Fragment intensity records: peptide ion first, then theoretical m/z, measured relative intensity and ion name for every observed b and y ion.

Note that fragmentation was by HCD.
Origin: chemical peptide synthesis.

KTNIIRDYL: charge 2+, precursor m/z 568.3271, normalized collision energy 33
132.102	3 y1
230.150	6 b2
295.165	2 y2
421.248	8 b7++
457.277	2 b4
502.780	5 b8++
566.293	11 y4
570.361	1 b5
679.377	31 y5
792.461	17 y6
841.489	4 b7
906.504	70 y7
1004.552	1 b8
1007.552	100 y8

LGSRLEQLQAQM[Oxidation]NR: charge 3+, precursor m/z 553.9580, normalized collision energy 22
171.113	4 b2
175.119	3 y1
282.632	7 y4++
289.162	9 y2
318.150	17 y5++
328.690	2 b6++
382.179	20 y6++
392.719	46 b7++
414.246	2 b4
436.197	18 y3
438.721	16 y7++
449.261	41 b8++
502.751	4 y8++
513.291	85 b9++
527.330	2 b5
548.809	32 b10++
564.256	47 y4
612.838	7 b11++
635.293	100 y5
656.373	10 b6
686.356	5 b12++
743.378	1 b13++
745.381	8 y12++
763.352	42 y6
773.891	13 y13++
784.431	37 b7
876.436	6 y7
897.515	19 b8
1025.574	5 b9
1096.611	2 b10

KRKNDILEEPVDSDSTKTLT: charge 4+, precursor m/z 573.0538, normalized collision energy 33
120.066	23 y1
233.150	2 y2
321.688	2 b5++
376.212	2 b9+++
378.230	5 b6++
408.563	2 b10+++
434.772	12 b7++
462.292	6 y4
499.293	20 b8++
563.340	5 y5
563.814	100 b9++
612.341	21 b10++
642.368	4 b5
650.372	7 y6
661.875	10 b11++
719.388	9 b12++
755.452	4 b6
762.904	1 b13++
765.399	3 y7
820.418	3 b14++
852.431	4 y8
868.536	3 b7
914.458	2 b16++
967.458	4 y9
997.579	3 b8
1126.621	4 b9

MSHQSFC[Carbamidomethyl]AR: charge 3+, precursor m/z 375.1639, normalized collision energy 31
175.119	54 y1
246.156	34 y2
356.139	5 b3
406.187	100 y3
453.206	17 y7++
484.197	4 b4
496.722	17 y8++
553.255	34 y4
571.229	6 b5
640.287	58 y5
768.346	75 y6

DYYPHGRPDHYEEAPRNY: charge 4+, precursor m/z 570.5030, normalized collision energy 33
182.081	7 y1
275.143	15 y4++
279.098	63 b2
521.235	7 y8++
549.278	48 y4
580.933	100 y14+++
589.765	11 y9++
613.284	100 y15+++
619.771	4 b10++
620.315	19 y5
661.963	11 b16+++
667.638	19 y16+++
749.358	22 y6
802.366	30 y13++
870.896	30 y14++
878.400	19 y7
919.422	7 y15++
1041.464	7 y8

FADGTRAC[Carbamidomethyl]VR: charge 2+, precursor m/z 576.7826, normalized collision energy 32
175.119	18 y1
219.113	7 b2
410.216	100 y7++
467.730	5 y8++
505.255	5 y4
978.446	5 b9

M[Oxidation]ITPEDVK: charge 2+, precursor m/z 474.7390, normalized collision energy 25
147.113	11 y1
246.181	46 y2
261.127	47 b2
294.155	5 y5++
344.679	3 y6++
361.208	6 y3
362.174	27 b3
490.251	2 y4
587.304	67 y5
688.351	100 y6
703.297	6 b6
801.435	10 y7
802.365	1 b7

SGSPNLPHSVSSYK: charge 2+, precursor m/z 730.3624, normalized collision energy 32
145.061	6 b2
147.113	11 y1
232.093	6 b3
310.176	7 y2
329.146	2 b4
397.208	4 y3
404.203	2 y7++
443.188	7 b5
452.730	6 y8++
484.240	11 y4
509.272	3 y9++
556.273	10 b6
566.293	3 y10++
583.309	6 y5
614.820	37 y11++
658.336	5 y12++
670.341	16 y6
686.846	2 y13++
790.384	2 b8
807.400	12 y7
877.416	2 b9
904.452	100 y8
976.485	2 b10
1017.536	10 y9
1063.517	1 b11
1131.579	7 y10
1150.549	3 b12
1228.632	9 y11

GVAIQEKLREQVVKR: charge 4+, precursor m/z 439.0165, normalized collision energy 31
157.097	15 b2
175.119	18 y1
228.134	3 b3
303.214	2 y2
385.916	1 y9+++
402.282	3 y3
457.780	5 y7++
471.616	13 y11+++
498.303	1 b9++
501.351	2 y4
509.311	27 y12+++
514.322	13 y8++
526.982	2 b14+++
532.990	100 y13+++
562.825	1 b10++
578.370	16 y9++
642.891	34 y10++
706.920	70 y11++
758.452	1 y6
763.462	2 y12++

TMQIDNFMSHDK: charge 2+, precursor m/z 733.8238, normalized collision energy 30
147.113	10 y1
233.095	49 b2
262.140	19 y2
361.154	77 b3
399.199	30 y3
439.695	3 y7++
474.238	9 b4
486.231	44 y4
497.208	1 y8++
589.265	4 b5
617.271	32 y5
617.780	23 y10++
683.300	16 y11++
764.340	21 y6
850.376	2 b7
878.383	38 y7
993.409	100 y8
1106.494	91 y9
1234.552	39 y10

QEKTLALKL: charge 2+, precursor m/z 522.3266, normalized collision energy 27
132.102	83 y1
258.108	23 b2
260.197	88 y2
373.281	19 y3
392.732	10 b7++
444.318	13 y4
456.779	52 b8++
458.297	9 y8++
557.402	10 y5
658.450	14 y6
671.372	17 b6
784.456	100 b7
786.545	26 y7